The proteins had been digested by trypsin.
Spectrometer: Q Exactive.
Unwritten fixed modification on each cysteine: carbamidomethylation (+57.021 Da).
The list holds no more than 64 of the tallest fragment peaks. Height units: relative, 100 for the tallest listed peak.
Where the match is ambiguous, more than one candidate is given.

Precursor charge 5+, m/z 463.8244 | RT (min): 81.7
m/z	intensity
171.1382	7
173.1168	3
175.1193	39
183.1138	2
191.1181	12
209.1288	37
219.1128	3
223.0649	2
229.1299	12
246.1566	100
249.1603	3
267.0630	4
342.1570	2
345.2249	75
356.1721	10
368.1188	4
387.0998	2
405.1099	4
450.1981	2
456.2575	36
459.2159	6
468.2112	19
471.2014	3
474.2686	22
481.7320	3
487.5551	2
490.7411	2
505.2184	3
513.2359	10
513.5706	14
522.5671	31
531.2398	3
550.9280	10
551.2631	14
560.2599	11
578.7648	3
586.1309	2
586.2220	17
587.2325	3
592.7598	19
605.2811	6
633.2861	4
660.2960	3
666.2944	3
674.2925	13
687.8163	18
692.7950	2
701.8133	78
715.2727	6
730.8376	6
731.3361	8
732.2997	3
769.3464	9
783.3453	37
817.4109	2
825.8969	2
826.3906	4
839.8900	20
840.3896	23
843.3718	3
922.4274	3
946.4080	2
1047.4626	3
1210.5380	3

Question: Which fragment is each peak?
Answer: y1 = 175.12; y2 = 246.16; y3 = 345.22; y3^2+ = 173.12; y4 = 474.27; b2 = 219.11; b3 = 356.17; b4 = 471.20; b5 = 586.22; b6 = 715.27; b7 = 843.37; b9^2+ = 531.24; b11^2+ = 633.29; b12^2+ = 701.81; b12^3+ = 468.21; b13^2+ = 783.35; b13^3+ = 522.57; b14^2+ = 839.89; b14^3+ = 560.26; y2-NH3 = 229.13; y4-H2O = 456.26; a2 = 191.12; internal-FGH = 342.16; internal-HDD = 368.12; internal-FGHY = 505.22; b14^2+ M+1 = 840.39

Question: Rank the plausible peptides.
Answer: AFHDDEKAFFGHYLYEVAR (confident)

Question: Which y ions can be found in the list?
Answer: y1, y2, y3 and y4.

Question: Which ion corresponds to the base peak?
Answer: m/z 246.1566 is assigned as y2, that is, the last 2 residues (AR), charge 1+.

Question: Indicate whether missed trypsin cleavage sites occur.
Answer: 1; cleavage was missed after K7.

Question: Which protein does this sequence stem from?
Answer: Albumin (ALB, P49065, Oryctolagus cuniculus), residues 150 to 168.